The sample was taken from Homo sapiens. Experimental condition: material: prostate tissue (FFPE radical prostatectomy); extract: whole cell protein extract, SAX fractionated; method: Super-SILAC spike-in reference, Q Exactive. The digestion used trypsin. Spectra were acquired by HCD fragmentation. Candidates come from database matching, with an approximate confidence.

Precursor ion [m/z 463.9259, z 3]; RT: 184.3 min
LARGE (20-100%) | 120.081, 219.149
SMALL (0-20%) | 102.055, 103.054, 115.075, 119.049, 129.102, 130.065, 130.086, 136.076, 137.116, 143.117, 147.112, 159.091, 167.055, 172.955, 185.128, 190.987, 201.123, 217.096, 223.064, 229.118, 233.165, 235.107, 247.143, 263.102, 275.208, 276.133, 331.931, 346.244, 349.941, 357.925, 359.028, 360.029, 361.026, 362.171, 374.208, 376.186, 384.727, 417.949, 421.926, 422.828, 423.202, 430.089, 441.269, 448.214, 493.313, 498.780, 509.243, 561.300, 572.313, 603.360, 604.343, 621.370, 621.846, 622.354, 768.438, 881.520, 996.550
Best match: FVFDIFQFAKK
Est. probability: 99%
Close rivals: none
Elemental formula: C71H100N14O15; Error: +4.8 ppm; Matched intensity: 77%; Protein: UDP-N-acetylhexosamine pyrophosphorylase (UAP1, Q16222); Residues: 381-391; Observed mass: 1388.756 Da; Residues the ladder does not order: none
Marked peaks:
120.081,immonium F
129.102,y1-H2O
130.086,y1-NH3
147.112,y1
201.123,int DI-CO
219.149,a2
229.118,int DI
235.107,int FD-CO
247.143,b2
263.102,int FD
275.208,y2
276.133,int FQ
346.244,y3
362.171,int VFD
376.186,int FDI
384.727,y6^2
423.202,int FQF
441.269,y7^2
493.313,y4
498.780,y8^2
509.243,b4
572.313,y9^2
604.343,y5-NH3
621.370,y5
621.846,y10^2
768.438,y6
881.520,y7
996.550,y8